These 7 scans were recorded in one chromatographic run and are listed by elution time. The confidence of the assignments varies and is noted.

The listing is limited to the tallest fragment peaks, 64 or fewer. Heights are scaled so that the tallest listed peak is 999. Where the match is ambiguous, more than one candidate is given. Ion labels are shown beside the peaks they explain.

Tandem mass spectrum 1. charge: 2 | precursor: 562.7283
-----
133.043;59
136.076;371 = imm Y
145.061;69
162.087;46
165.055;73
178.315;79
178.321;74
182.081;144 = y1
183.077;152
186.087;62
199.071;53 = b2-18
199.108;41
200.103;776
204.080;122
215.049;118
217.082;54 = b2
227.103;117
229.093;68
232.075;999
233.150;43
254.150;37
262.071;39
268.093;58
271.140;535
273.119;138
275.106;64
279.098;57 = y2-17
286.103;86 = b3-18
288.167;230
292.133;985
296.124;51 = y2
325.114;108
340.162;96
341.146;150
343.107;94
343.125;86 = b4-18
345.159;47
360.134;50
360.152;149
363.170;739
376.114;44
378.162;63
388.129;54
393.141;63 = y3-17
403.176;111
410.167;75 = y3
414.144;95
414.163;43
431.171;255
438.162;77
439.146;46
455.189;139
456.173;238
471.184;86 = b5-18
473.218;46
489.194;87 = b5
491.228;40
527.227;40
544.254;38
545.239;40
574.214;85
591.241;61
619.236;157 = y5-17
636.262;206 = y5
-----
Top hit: ESSGQPENNY
Reliability: 99%
Modifications: none; Bond coverage: 5 of 9; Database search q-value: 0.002; Taxon: Homo sapiens; Measured neutral mass: 1123.442 Da; Order taken from the database: E1-S2, S3-Q5, P6-E7

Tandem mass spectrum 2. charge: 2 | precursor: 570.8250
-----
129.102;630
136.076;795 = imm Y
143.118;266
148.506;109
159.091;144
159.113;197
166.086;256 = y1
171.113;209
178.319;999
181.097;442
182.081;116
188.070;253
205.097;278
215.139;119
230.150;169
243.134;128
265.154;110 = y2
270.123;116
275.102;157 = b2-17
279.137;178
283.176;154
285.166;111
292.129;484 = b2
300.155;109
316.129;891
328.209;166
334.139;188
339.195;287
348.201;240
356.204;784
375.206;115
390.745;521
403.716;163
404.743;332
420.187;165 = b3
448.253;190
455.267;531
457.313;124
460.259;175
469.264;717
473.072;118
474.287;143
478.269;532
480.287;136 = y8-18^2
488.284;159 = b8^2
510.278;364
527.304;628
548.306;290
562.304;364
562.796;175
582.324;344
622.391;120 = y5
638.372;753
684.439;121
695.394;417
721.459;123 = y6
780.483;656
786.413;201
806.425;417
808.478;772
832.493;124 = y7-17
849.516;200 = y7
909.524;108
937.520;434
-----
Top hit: YQQVKTKVF
Reliability: 95%
Modifications: none; Bond coverage: 5 of 8; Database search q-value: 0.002; Taxon: Homo sapiens; Measured neutral mass: 1139.635 Da; Order taken from the database: Y1-Q2, K5-K7

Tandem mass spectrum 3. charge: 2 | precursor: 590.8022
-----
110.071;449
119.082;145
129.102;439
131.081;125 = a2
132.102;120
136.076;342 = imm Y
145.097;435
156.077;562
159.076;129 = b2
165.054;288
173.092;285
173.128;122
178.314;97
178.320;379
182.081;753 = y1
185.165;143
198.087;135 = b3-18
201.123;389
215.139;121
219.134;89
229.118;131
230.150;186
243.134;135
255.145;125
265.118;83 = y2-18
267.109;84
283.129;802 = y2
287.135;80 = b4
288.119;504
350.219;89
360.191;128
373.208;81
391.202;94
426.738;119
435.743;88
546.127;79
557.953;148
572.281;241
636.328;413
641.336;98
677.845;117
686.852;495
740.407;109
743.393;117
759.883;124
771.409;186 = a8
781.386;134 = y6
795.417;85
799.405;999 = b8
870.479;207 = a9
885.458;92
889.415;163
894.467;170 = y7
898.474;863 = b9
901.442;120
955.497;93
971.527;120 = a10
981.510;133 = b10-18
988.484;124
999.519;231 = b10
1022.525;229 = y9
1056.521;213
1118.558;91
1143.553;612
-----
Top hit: GTGAIRNEVTY
Reliability: 99%
Modifications: none; Bond coverage: 6 of 10; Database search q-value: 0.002; Taxon: Homo sapiens; Measured neutral mass: 1179.590 Da; Order taken from the database: G1-T2, G3-A4, R6-E8

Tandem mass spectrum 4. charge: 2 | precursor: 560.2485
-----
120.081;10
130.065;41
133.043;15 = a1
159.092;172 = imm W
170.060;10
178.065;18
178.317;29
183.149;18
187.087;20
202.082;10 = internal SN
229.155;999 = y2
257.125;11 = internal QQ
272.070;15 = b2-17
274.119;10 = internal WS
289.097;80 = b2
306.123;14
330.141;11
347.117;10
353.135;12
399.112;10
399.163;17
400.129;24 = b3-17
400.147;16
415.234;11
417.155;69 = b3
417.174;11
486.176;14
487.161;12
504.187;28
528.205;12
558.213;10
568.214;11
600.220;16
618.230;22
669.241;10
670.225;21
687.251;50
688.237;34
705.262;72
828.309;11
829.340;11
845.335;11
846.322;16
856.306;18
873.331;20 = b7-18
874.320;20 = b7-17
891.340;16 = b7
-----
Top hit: C(cam)QQWSSNPL
Reliability: 50%
Could also be: C(cam)QQSWSNPL (confidence 10%); none of these (confidence 40%)
Measured neutral mass: 1118.482 Da

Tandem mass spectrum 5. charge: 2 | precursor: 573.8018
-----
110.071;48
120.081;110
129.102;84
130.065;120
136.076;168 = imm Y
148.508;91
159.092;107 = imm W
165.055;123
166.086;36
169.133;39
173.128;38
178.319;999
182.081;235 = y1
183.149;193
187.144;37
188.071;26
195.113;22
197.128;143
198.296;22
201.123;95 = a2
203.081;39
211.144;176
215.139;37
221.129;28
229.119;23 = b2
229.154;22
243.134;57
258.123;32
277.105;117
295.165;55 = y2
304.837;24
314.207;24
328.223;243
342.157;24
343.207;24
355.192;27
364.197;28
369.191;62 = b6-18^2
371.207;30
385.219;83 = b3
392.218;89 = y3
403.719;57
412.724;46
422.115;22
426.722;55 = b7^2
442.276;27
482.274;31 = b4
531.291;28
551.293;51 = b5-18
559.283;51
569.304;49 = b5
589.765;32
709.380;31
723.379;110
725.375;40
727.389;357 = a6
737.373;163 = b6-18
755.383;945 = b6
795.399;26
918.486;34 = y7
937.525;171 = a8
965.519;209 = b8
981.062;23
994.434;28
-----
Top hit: EVRPSWPLY
Reliability: 99%
Modifications: none; Bond coverage: 7 of 8; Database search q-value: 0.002; Taxon: Homo sapiens; Measured neutral mass: 1145.589 Da; Order taken from the database: E1-V2

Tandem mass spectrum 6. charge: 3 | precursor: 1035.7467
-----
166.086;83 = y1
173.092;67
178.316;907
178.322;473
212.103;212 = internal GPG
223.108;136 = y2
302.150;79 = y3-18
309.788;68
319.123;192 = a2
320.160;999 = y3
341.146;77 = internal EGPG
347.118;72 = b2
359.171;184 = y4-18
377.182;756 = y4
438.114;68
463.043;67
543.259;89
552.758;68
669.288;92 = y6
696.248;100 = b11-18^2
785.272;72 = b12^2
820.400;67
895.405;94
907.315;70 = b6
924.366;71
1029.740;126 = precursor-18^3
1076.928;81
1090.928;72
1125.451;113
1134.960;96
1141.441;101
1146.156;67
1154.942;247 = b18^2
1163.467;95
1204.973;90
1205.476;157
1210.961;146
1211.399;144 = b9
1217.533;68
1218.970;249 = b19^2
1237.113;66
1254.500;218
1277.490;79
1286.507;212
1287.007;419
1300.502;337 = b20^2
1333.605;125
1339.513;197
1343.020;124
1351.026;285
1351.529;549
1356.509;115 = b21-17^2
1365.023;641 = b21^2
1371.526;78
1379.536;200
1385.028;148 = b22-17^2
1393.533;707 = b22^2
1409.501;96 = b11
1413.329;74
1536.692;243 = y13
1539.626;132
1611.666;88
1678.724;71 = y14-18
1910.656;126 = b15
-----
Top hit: C(cam)WDEC(cam)RGSC(cam)PTC(cam)PEDRLEQYEGPGF
Reliability: 99%
Modifications: carbamidomethylation on C1, carbamidomethylation on C5, carbamidomethylation on C9 and carbamidomethylation on C12; Bond coverage: 13 of 24; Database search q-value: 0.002; Taxon: Homo sapiens; Measured neutral mass: 3104.218 Da; Order taken from the database: C1-W2, D3-R6, G7-C9, P10-T11, P13-D15, R16-E18

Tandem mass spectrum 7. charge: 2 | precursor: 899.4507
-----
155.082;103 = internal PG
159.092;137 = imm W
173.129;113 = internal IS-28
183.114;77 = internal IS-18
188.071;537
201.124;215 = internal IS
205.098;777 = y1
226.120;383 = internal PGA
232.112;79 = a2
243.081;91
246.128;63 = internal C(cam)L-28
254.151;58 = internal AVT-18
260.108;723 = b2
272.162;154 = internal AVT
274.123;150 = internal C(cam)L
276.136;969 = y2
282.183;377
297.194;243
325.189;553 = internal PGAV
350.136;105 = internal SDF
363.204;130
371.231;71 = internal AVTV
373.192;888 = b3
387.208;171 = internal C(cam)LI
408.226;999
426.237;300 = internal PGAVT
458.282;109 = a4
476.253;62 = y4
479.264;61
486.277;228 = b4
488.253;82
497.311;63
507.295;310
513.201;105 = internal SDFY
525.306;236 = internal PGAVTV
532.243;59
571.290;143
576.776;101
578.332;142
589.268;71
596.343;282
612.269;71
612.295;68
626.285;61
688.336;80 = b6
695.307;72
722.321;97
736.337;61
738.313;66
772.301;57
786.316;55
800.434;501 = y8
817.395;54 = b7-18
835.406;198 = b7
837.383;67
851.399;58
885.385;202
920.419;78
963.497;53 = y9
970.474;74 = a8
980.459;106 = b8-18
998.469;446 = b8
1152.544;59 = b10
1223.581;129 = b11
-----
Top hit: VC(cam)LISDFYPGAVTVAW
Reliability: 99%
Modifications: carbamidomethylation on C2; Bond coverage: 11 of 15; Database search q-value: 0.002; Measured neutral mass: 1796.887 Da; Order taken from the database: V1-C2, S5-D6, P9-G10, T13-V14

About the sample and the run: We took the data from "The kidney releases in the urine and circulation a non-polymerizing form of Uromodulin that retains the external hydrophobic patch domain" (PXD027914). The biological material was derived from Homo sapiens. The sample: method: Orbitrap Fusion Lumos, chymotrypsin digest, EThcD. The sample was digested using chymotrypsin. Fragmentation was carried out by HCD.